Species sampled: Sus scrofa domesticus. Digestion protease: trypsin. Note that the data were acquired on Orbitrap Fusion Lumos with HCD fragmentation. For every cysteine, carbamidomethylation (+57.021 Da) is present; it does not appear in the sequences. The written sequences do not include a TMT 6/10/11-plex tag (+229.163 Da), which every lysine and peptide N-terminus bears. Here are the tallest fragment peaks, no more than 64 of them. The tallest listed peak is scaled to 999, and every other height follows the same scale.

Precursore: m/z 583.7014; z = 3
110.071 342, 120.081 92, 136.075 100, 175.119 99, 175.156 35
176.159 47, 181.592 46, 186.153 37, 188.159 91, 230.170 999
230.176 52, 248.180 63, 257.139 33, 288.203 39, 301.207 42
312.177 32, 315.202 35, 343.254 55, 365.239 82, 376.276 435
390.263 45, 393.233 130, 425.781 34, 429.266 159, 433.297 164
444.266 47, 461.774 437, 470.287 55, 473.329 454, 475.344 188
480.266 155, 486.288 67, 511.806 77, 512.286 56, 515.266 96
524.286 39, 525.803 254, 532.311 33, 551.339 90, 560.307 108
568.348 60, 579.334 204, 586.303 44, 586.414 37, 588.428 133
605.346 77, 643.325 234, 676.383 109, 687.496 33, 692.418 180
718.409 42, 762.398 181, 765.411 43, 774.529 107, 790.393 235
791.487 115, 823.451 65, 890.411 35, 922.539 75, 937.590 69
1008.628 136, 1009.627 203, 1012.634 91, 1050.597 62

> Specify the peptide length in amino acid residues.
9 residues in total.

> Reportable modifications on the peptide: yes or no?
No modification to report.

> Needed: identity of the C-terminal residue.
K = lysine.

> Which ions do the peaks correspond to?
y1: 376.276
y2: 473.329
y3: 586.414
b4: 922.539
b4++: 461.774
b5: 1050.597
b5++: 525.803
imm. Y: 136.075
whole tag: 230.170

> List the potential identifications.
KGYDQIIPK - 99%